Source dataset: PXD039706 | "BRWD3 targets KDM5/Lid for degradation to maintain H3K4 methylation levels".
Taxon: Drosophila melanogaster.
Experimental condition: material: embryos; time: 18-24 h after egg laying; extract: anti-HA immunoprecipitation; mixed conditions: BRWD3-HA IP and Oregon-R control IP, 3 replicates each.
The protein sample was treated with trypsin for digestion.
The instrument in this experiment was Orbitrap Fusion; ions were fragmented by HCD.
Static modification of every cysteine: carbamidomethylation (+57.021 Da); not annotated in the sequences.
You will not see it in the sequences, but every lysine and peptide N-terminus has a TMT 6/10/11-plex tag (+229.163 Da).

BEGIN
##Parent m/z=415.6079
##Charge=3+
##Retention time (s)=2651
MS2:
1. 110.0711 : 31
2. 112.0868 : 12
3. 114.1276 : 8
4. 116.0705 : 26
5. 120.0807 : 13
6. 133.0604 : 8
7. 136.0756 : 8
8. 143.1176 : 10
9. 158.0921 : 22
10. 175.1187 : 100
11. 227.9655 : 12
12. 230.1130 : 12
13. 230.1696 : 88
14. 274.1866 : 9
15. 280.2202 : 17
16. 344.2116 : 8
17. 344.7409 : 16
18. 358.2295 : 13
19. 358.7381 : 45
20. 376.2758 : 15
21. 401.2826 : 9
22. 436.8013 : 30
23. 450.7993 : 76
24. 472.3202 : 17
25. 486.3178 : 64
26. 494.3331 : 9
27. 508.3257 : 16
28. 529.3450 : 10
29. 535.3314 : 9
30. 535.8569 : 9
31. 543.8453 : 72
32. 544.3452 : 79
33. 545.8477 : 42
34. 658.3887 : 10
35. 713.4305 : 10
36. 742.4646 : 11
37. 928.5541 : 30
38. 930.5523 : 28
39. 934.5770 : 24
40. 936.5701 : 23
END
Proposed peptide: KELAAVR
Reliability: 98%
Monoisotopic mass: 1243.8018 Da
Cleavages seen: 5 of 6
Protein match: Large ribosomal subunit protein uL6 (RpL9, P50882)
Peaks accounted for:
175.1187  y1
274.1866  y2
529.3450  y5
658.3887  y6
358.7381  b2^2+
450.7993  b4^2+
486.3178  b5^2+
535.8569  b6^2+
158.0921  y1-17
112.0868  imm. R-17
230.1696  tag ion